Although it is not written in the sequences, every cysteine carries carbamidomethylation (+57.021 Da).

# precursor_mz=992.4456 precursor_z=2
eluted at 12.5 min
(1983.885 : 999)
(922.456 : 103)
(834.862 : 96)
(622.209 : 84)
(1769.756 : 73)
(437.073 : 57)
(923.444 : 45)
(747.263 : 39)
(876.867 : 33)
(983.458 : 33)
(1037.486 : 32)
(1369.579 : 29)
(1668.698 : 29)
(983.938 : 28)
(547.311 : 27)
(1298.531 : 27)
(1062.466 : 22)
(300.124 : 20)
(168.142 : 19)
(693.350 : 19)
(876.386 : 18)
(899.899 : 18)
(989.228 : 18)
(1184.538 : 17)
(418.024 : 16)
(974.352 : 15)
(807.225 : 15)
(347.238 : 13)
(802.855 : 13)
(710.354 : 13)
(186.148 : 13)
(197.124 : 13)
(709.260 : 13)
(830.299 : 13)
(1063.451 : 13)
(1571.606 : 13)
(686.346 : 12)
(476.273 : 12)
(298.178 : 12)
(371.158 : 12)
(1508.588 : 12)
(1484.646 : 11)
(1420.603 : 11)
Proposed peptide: LTTPSDANM[Oxidation]DPDYAESLK (confidence 0.99)
Elemental formula: C83H130N20O34S | Theoretical neutral mass: 1982.8779 Da | Backbone bonds with an ion: 10 of 17
Interpreted peaks:
* 298.178 = b3-H2O
* 371.158 = int. PSDA
* 476.273 = y4
* 547.311 = y5
* 686.346 = b7
* 693.350 = y6-NH3
* 834.862 = y15++
* 876.386 = y16-H2O++
* 876.867 = y16-NH3++
* 922.456 = y8
* 983.458 = p-H2O++
* 983.938 = p-NH3++
* 1037.486 = y9
* 1062.466 = b10
* 1184.538 = y10
* 1369.579 = y12
* 1484.646 = y13
* 1668.698 = y15
* 1769.756 = y16
* 1983.885 = p

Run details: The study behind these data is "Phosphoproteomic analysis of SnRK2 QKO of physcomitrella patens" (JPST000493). Conditions of this sample: organism: Physcomitrella patens. Protease used: trypsin. Recorded on TripleTOF 5600.